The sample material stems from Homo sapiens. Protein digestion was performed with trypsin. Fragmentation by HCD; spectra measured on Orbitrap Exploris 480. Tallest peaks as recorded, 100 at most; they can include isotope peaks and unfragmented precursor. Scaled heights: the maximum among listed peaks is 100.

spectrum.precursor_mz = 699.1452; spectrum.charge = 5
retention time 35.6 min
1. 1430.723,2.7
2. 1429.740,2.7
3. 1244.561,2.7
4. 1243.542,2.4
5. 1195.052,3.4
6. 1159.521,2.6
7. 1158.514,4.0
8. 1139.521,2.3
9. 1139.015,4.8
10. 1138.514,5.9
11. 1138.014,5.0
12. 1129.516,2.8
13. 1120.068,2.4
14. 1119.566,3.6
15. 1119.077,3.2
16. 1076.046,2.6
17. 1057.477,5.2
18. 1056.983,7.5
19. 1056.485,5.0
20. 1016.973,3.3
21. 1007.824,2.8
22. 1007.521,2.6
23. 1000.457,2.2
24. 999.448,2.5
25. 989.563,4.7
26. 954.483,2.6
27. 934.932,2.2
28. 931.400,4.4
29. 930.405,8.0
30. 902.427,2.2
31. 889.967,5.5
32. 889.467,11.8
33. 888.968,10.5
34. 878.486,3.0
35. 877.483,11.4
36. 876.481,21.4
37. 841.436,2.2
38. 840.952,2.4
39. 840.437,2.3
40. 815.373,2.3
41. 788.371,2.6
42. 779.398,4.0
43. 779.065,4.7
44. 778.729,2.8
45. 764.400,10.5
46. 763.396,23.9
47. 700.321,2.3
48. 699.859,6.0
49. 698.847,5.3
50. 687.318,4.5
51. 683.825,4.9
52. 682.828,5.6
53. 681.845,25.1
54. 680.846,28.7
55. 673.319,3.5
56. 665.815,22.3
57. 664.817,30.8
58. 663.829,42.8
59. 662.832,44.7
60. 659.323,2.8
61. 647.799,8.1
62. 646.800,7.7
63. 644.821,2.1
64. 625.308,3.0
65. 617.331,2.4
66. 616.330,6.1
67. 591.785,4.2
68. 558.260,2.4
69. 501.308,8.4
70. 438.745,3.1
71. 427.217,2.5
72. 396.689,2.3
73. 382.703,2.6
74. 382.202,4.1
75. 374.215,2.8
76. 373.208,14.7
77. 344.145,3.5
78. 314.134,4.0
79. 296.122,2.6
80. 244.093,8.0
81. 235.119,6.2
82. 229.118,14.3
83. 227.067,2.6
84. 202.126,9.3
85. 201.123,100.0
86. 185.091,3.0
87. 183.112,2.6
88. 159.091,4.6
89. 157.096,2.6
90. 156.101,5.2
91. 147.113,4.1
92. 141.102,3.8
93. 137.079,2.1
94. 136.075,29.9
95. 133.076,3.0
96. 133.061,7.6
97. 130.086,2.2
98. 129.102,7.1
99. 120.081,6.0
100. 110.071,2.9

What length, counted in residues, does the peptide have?
It contains 28 residues.

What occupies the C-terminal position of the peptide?
It is lysine (K).

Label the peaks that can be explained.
[(110.071, "immonium H"), (120.081, "immonium F"), (129.102, "y1-H2O"), (130.086, "y1-NH3"), (136.075, "immonium Y"), (137.079, "immonium Y iso1"), (147.113, "y1"), (157.096, "PS-CO internal"), (159.091, "immonium W"), (185.091, "PS internal"), (201.123, "a2"), (202.126, "a2 iso1"), (229.118, "b2"), (235.119, "PH internal"), (244.093, "DQ internal"), (296.122, "EPS-H2O internal"), (314.134, "EPS internal"), (344.145, "b3"), (373.208, "y3"), (374.215, "y3 iso1"), (382.202, "y6++"), (382.703, "y6++ iso1"), (427.217, "PSEI internal"), (438.745, "y7++"), (501.308, "y4"), (558.260, "PSEIM internal"), (616.330, "y5"), (617.331, "y5 iso1"), (625.308, "PHIYN internal"), (763.396, "y6"), (764.400, "y6 iso1"), (778.729, "y19+++"), (779.065, "y19+++ iso1"), (779.398, "y19+++ iso2"), (788.371, "PHIYNY internal"), (840.437, "y13++"), (876.481, "y7"), (877.483, "y7 iso1"), (878.486, "y7 iso2"), (888.968, "y14++"), (889.467, "y14++ iso1"), (889.967, "y14++ iso2"), (954.483, "y15++"), (989.563, "y8"), (1119.077, "y18++"), (1158.514, "b9"), (1159.521, "b9 iso1"), (1243.542, "b20-NH3++"), (1429.740, "y11")]

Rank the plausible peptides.
DIDQWNRTEPSEIMPHIYNYLIFDKPEK
Estimated confidence: firm, 99%

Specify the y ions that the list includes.
y1, y3, y4, y5, y6, y7, y8, y11, y13, y14, y15, y18 and y19.

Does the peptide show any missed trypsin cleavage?
Yes: after R7 (1 in all).